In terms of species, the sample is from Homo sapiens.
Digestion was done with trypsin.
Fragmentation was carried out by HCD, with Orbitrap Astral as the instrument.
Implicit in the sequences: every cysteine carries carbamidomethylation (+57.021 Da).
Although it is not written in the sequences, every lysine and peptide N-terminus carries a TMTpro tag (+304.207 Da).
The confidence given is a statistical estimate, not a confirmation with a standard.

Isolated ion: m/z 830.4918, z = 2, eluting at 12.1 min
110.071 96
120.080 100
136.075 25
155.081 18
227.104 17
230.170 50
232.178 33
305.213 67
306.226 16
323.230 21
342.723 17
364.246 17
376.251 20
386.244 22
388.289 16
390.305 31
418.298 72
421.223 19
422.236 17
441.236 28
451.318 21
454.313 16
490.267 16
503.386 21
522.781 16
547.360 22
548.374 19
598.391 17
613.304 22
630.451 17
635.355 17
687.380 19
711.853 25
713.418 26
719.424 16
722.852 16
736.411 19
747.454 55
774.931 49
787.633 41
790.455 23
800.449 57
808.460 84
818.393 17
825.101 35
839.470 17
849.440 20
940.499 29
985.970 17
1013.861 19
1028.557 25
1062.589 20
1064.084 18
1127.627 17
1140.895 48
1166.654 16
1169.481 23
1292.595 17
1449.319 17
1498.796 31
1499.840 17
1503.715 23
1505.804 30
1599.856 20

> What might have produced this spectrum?
LITDISDFK
Probability: 0.99

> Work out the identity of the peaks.
y1+ at 451.318, y2+ at 598.391, y3+ at 713.418, y4+ at 800.449, y6+ at 1028.557, b1+ at 418.298, b4+ at 747.454, b7+ at 1062.589, a1+ at 390.305, a2+ at 503.386, imm F at 120.080, whole tag at 305.213

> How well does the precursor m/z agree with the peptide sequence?
Error in ppm: -3.0 (calculated m/z 830.4943).

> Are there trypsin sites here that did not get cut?
No, none.